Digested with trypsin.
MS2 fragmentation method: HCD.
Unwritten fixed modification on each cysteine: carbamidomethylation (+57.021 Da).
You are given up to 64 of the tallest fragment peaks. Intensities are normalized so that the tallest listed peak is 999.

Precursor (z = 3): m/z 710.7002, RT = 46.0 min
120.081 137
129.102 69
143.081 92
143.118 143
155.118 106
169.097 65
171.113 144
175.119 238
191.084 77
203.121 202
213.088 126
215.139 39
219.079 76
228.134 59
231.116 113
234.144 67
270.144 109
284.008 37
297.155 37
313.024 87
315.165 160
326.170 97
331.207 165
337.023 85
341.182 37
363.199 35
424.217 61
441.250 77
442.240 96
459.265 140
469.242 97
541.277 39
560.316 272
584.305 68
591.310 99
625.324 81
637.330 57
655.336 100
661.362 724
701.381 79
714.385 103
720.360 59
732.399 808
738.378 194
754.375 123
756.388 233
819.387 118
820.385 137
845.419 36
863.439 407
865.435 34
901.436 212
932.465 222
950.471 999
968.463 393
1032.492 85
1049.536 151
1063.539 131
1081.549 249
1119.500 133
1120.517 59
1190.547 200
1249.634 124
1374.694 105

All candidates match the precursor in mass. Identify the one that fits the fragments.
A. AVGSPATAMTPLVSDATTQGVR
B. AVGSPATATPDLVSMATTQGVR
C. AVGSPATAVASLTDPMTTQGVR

Answer B: AVGSPATATPDLVSMATTQGVR. Looking at matched b and y ions, we get 13 for A, 19 for B and 11 for C.

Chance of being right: 99%
Assignments:
175.119	y1
331.207	y3
459.265	y4
560.316	y5
661.362	y6
732.399	y7
863.439	y8
950.471	y9
1049.536	y10
1374.694	y13
738.378	y14++
171.113	b2
228.134	b3
315.165	b4
584.305	b7
655.336	b8
756.388	b9
968.463	b11
1081.549	b12
442.240	y4-NH3
714.385	y7-H2O
845.419	y8-H2O
932.465	y9-H2O
297.155	b4-H2O
637.330	b8-H2O
1063.539	b12-H2O
1249.634	b14-H2O
143.118	a2
169.097	internal PA
191.084	internal SM-CO
213.088	internal PD
219.079	internal SM
270.144	internal PAT
326.170	internal PDL
341.182	internal VGSP